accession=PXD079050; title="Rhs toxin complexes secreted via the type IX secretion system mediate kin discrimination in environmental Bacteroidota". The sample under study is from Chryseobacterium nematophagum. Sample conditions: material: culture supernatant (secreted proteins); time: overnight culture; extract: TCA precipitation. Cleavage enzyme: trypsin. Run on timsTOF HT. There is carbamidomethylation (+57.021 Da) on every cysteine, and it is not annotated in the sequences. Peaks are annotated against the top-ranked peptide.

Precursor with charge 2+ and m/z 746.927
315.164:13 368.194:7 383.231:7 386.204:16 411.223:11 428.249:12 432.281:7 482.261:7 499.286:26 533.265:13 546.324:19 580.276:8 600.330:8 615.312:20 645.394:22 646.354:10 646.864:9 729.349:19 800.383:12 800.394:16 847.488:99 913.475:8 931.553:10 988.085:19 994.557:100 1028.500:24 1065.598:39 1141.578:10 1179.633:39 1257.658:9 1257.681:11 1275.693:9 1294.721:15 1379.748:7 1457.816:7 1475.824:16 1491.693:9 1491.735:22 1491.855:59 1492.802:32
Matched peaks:
- 315.164: internal SLN
- 386.204: internal SLNA
- 411.223: b4-NH3
- 428.249: b4
- 432.281: y4
- 482.261: b5-NH3
- 499.286: b5
- 546.324: y5
- 645.394: y6
- 646.354: b6
- 646.864: y12++
- 847.488: y8
- 994.557: y9
- 1065.598: y10
- 1179.633: y11
- 1257.681: b12-H2O
- 1275.693: b12
- 1379.748: y13
Peptide: ISLNAFTTVNTLAK, probability 99%
Modifications: none | Elemental formula: C67H113N17O21 | Monoisotopic mass: 1491.8297 Da | Explained intensity: 57% | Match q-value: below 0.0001 | Measured neutral mass: 1491.839 Da
Probably mixed in: FGFIDLANPQDQK (2+), giving b5 580.276, y5 615.312, y6 729.349, y7 800.394, y8 913.475, y9 1028.500, y10 1141.578